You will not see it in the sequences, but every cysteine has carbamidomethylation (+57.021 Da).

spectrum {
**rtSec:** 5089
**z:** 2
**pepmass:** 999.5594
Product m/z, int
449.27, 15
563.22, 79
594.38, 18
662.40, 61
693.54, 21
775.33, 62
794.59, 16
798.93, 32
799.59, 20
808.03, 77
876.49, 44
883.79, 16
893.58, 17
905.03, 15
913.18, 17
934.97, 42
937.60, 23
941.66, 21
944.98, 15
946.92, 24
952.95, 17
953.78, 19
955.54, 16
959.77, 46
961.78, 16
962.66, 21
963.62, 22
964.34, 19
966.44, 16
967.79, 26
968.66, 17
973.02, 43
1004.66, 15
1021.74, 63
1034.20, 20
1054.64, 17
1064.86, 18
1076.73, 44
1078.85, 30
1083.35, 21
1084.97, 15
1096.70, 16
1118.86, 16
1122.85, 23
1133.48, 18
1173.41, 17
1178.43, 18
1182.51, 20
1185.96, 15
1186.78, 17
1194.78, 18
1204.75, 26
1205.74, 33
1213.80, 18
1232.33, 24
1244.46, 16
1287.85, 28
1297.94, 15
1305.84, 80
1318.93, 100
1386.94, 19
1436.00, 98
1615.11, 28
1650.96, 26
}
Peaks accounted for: 449.27 (y4); 563.22 (y5); 594.38 (b5); 662.40 (y6); 693.54 (b6); 775.33 (y7); 794.59 (b7); 808.03 (y15^2+); 876.49 (y8); 1004.66 (b9-NH3); 1021.74 (b9); 1076.73 (y10); 1122.85 (b10); 1186.78 (y11-H2O); 1204.75 (y11); 1205.74 (b11-H2O); 1287.85 (y12-H2O); 1305.84 (y12); 1318.93 (b12-H2O); 1386.94 (y13-H2O); 1436.00 (b13); 1615.11 (y15); 1650.96 (b15)
Possible identities:
- (+27.99)-LLEPLVTQVTTLVNTSNK | 85%
PTMs: formylation on the N-terminus
Theoretical neutral mass: 1997.1045 Da
Explained intensity: 54%
Cleavages seen: 12 of 17
Observed mass: 1997.104 Da
Residues whose order the peaks leave open: L1-E3, P4-L5, S16-K18

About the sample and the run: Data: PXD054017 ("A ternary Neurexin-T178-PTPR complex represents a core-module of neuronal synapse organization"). The study covers Mus musculus and Rattus norvegicus. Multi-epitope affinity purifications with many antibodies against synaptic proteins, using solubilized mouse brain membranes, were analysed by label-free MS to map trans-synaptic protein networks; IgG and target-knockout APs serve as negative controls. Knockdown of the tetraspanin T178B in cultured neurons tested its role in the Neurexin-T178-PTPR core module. Experimental condition: material: brain membrane fraction; treatment: affinity purification with anti-RTN4R; method: Orbitrap Elite, CID top10. The proteins underwent trypsin digestion. The fragment scans are low resolution (about ±0.5 m/z).